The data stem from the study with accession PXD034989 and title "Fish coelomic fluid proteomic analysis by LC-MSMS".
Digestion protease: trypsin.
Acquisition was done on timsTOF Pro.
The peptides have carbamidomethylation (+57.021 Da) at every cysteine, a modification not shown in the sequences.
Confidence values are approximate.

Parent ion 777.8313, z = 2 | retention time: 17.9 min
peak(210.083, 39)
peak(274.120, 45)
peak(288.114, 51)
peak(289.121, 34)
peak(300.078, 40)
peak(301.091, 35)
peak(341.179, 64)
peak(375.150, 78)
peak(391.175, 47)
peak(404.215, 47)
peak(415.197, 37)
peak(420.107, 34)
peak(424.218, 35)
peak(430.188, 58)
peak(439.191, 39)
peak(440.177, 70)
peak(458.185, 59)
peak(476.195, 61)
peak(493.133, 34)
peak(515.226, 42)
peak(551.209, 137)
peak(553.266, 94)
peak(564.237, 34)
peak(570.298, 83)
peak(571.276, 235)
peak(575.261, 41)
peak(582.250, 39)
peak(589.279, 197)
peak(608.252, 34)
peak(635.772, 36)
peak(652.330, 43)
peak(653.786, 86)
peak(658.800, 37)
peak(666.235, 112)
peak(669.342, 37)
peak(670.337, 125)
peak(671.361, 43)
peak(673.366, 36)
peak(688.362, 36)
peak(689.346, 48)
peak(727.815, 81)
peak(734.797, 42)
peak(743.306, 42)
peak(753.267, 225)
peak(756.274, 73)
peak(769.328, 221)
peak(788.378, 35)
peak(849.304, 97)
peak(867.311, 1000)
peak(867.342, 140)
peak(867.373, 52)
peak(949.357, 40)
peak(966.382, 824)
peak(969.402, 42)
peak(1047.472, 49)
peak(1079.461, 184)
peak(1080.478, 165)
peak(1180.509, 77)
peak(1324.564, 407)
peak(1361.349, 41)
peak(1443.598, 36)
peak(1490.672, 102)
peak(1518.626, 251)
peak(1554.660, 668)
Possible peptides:
- TEGSTLVNSDCDEK - 0.99
PTMs: only the fixed ones | Formula: C60H99N17O29S | Calculated mass: 1553.6515 Da | Precursor mass error: -2.2 ppm | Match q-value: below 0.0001 | Observed mass: 1553.648 Da | Residues whose order the peaks leave open: T1-E2, D12-K14
Fragment assignments: {"391.175": "y3 +DEK", "551.209": "y4 +C", "666.235": "y5 +D", "753.267": "y6 +S", "867.311": "y7 +N", "966.382": "y8 +V", "1079.461": "y9 +L", "1180.509": "y10 +T", "1324.564": "y12 +GS", "288.114": "b3 +TEG", "375.150": "b4 +S", "476.195": "b5 +T", "589.279": "b6 +L", "849.304": "y7-H2O", "949.357": "y8-NH3", "582.250": "y10-NH3++", "653.786": "y12-H2O++", "458.185": "b5-H2O", "571.276": "b6-H2O", "670.337": "b7-H2O", "1554.660": "precursor"}